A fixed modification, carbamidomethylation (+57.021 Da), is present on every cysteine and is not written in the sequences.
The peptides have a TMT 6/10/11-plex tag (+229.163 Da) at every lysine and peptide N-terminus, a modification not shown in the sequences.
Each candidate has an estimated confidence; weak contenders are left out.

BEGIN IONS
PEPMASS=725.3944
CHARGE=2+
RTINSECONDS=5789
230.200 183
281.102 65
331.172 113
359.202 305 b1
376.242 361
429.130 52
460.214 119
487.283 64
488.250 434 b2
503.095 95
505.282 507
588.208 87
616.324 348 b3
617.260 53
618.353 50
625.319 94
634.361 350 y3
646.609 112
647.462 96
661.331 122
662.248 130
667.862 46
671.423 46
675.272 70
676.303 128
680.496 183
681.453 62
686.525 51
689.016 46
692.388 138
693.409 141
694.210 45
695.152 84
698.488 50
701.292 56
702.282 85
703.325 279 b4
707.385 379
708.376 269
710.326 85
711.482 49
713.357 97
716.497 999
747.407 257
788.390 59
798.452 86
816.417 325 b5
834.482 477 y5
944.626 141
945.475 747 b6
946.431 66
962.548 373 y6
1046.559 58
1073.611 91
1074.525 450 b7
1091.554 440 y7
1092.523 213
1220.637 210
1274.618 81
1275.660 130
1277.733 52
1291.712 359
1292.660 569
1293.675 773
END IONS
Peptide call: EEQSLEEK, firm, 99%
Modified residues: only the fixed ones; Elemental formula: C56[13C]8H106N12[15N]2O23; Monoisotopic mass: 1448.7764 Da; Precursor mass error: -1.5 ppm; Protein's organism: Rattus norvegicus; Neutral mass: 1448.774 Da; Order not shown by the fragments: none

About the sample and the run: Sample: Rattus norvegicus. Rats were fed a choline-deficient L-amino acid-defined (CDAA) diet with cholesterol to induce NASH or a choline-supplemented (CSAA) control diet, and liver and plasma were profiled by TMT proteomics at 12 weeks to find fibrosis-predictive plasma biomarkers. Healthy and diseased animals were distributed equally across TMT plexes, and the results were integrated with liver RNA-Seq and histology. Conditions of this sample: strain: Han Wistar (RjHan:WI); time: 12 weeks on diet; diet: CDAA and CSAA animals mixed in one TMT plex. Protein cleavage by trypsin. Instrument: Orbitrap Fusion Lumos, CID.